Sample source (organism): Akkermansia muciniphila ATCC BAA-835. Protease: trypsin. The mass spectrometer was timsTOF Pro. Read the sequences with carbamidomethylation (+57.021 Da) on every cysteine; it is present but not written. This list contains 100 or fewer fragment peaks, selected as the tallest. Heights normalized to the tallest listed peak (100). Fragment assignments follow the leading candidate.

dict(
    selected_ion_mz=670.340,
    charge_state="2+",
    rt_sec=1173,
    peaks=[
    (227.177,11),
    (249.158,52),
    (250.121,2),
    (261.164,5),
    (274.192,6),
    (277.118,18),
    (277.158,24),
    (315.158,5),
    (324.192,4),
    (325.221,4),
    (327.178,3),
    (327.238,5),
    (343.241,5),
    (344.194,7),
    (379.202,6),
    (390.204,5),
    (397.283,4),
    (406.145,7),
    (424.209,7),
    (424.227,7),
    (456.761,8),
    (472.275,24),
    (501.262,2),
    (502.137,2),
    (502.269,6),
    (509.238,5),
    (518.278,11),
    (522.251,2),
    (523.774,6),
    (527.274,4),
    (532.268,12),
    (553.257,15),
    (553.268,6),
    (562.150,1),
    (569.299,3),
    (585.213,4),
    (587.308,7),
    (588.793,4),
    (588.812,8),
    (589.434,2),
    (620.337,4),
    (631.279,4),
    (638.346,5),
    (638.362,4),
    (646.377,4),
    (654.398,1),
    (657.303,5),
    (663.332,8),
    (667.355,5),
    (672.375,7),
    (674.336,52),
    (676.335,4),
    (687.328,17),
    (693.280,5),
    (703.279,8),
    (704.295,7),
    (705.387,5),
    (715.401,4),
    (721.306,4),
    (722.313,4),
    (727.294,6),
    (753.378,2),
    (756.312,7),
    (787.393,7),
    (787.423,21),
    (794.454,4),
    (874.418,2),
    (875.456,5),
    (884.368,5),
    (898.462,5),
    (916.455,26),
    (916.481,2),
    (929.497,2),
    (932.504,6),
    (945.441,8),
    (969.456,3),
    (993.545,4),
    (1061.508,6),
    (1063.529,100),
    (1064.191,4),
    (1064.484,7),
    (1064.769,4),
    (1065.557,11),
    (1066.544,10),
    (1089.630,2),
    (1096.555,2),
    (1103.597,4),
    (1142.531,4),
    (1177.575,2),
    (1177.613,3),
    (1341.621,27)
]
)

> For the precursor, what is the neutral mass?
Using (m/z − 1.00728) × 2, the mass is 1338.665 Da.

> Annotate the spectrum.
343.241 = y3+, 472.275 = y4+, 587.308 = y5+, 674.336 = y6+, 787.423 = y7+, 916.455 = y8+, 1063.529 = y9+, 532.268 = y9++, 588.812 = y10++, 277.158 = b2+, 424.227 = b3+, 553.268 = b4+, 753.378 = b6+, 569.299 = y5-H2O+, 657.303 = y6-NH3+, 898.462 = y8-H2O+, 249.158 = a2+, 277.118 = internal FE, 390.204 = internal IFE

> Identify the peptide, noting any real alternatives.
1. YIFELSDEPVK - secure, 99%

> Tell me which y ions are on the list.
y3, y4, y5, y6, y7, y8, y9 and y10.

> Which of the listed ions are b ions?
b2, b3, b4 and b6.